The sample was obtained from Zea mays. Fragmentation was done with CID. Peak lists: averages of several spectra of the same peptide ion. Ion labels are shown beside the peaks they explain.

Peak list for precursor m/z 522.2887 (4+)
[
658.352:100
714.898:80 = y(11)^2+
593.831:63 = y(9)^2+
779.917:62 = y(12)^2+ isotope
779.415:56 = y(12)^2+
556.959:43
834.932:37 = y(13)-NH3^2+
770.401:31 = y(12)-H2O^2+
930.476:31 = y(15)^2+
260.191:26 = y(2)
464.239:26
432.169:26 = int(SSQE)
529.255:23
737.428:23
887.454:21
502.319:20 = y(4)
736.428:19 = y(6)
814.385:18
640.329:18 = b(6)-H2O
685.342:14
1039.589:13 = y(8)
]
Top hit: LISSQELEFFRPHIEIK - 0.99
Modifications: none | Molecular formula: C97H152N24O27